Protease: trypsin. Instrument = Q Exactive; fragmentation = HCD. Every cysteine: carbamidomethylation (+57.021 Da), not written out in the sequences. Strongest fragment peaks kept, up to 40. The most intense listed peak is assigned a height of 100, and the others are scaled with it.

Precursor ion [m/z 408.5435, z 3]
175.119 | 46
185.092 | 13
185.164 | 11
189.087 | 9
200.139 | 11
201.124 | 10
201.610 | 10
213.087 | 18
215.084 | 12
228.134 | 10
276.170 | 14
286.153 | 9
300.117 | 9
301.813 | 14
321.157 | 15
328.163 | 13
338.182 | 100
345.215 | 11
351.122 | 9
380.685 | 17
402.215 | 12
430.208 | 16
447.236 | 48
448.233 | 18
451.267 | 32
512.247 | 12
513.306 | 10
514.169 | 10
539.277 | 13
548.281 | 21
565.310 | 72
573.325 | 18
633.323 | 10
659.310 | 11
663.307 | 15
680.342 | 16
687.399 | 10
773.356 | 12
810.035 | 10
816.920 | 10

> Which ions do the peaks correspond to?
175.119 is y(1) +R; 338.182 is y(2) +Y; 451.267 is y(3) +I; 565.310 is y(4) +N; 680.342 is y(5) +D; 276.170 is b(2) +FK; 447.236 is b(4) +GN; 659.310 is b(6) +PD; 773.356 is b(7) +N; 321.157 is y(2)-NH3; 548.281 is y(4)-NH3; 663.307 is y(5)-NH3; 380.685 is y(6)-NH3++; 430.208 is b(4)-NH3; 185.092 is internal PD-CO; 200.139 is internal NI-CO; 213.087 is internal PD; 228.134 is internal NI

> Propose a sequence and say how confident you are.
FKGNPDNIYR
Confidence: high